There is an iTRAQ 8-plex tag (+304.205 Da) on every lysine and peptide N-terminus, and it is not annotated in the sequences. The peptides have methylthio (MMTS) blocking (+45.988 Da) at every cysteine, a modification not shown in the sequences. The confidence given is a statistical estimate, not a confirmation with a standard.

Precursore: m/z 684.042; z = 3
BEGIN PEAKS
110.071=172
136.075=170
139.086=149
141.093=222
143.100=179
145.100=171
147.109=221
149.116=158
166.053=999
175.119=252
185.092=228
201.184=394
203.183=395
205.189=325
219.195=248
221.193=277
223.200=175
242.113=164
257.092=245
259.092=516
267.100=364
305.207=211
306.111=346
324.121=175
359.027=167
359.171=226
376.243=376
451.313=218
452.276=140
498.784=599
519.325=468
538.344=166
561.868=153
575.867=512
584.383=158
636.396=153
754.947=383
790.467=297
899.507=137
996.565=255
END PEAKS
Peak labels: 166.053 is y1, 267.100 is y2, 324.121 is y3, 376.243 is b1, 519.325 is b4++, 575.867 is b5++, 754.947 is b8++, 790.467 is b9++, 306.111 is y3-H2O, 359.171 is int PFN, 305.207 is whole tag
Peptide: AQTKLPFNAFGTM[+15.9949] [confident, 99%]
Mods: oxidation on M13 | Molecular formula: C79[13C]14H148N22[15N]2O25S | Cleavages seen: 8 of 12 | Peptide ends: one end was not made by the enzyme

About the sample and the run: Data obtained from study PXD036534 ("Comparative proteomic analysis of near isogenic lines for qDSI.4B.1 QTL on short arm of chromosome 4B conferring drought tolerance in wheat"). This one is from Triticum aestivum. Recorded for this sample: strain: near-isogenic line pair qDSI.4B.1-8; material: flag leaf; time: 7 days after anthesis; fraction: 8. Proteolysis: trypsin. These spectra were measured on Q Exactive HF.